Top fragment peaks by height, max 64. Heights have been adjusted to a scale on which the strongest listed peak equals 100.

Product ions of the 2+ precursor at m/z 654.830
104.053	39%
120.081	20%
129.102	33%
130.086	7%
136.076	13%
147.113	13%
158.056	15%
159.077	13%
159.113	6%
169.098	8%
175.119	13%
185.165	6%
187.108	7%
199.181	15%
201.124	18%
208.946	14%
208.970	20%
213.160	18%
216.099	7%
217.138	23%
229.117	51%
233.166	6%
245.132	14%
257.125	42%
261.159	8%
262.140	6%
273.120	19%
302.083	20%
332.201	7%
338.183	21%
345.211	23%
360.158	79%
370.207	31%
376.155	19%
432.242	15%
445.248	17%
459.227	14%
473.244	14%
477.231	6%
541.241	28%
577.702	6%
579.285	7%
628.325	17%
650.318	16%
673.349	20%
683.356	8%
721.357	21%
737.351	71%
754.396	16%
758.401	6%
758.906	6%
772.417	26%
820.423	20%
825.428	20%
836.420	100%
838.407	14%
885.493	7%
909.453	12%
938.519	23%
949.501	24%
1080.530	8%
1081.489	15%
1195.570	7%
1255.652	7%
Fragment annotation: 104.05 immonium M; 129.10 y1-H2O; 130.09 y1-NH3; 147.11 y1; 159.08 int(SA); 159.11 int(VS-CO); 169.10 int(VS-H2O); 185.17 int(IV-CO); 187.11 int(VS); 201.12 a2; 213.16 int(IV); 217.14 int(MI-CO); 229.12 b2; 245.13 int(MI); 345.21 y3; 360.16 b3; 432.24 y4; 445.25 a4; 459.23 int(DMIV); 473.24 b4; 579.29 y5; 650.32 y6; 673.35 y7-CH4SO; 737.35 y7; 772.42 y8-CH4SO; 836.42 y8; 949.50 y9; 1080.53 y10; 1195.57 y11
Best match: IDMIVSAM[+15.9949]SPTK
Assignment confidence: near certain
Modifications: oxidation on M8
Molecular formula: C55H97N13O19S2
Theoretical neutral mass: 1307.6465 Da
Explained intensity: 57%
Bonds covered: 10 of 11
Protein: Amino acid ABC transporter substrate-binding protein (BSQ50_11600, A0A3Q8CHY2)
Protein positions: 105-116
Species: Liquorilactobacillus nagelii
Measured neutral mass: 1307.645 Da

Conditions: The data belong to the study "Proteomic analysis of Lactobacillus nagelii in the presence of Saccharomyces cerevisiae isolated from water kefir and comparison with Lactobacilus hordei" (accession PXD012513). Recorded for this sample: organism: Liquorilactobacillus hordei; strain: TMW 1.1822; material: whole culture cells; treatment: none (single culture); time: 10 hour; medium: water kefir medium. The protease here was trypsin. Measured on Q Exactive HF (HCD).